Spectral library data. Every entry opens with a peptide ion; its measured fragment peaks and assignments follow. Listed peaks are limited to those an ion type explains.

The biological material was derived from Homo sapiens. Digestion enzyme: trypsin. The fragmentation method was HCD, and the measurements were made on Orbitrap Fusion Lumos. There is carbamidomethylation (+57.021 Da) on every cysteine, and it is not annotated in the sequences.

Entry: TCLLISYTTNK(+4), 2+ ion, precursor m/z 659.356
- mz=151.137 int=24 y1
- mz=199.180 int=18 int(LL-CO)
- mz=227.175 int=27 int(LL)
- mz=234.091 int=178 a2
- mz=244.075 int=28 b2-H2O
- mz=246.127 int=42 int(CL-CO)
- mz=248.154 int=16 y2-NH3
- mz=262.086 int=999 b2
- mz=265.179 int=63 y2
- mz=274.122 int=53 int(CL)
- mz=347.175 int=16 a3
- mz=357.160 int=30 b3-H2O
- mz=366.231 int=41 y3
- mz=375.170 int=869 b3
- mz=387.206 int=70 int(CLL)
- mz=460.259 int=86 a4
- mz=467.276 int=142 y4
- mz=470.243 int=53 b4-H2O
- mz=488.254 int=332 b4
- mz=500.290 int=31 int(CLLI)
- mz=573.341 int=44 a5
- mz=583.328 int=19 b5-H2O
- mz=601.337 int=35 b5
- mz=630.339 int=123 y5
- mz=650.839 int=37 parent-NH3^2
- mz=717.370 int=798 y6
- mz=830.453 int=875 y7
- mz=943.540 int=759 y8
- mz=1056.622 int=729 y9
- mz=1216.652 int=19 y10
ID confidence: 0.99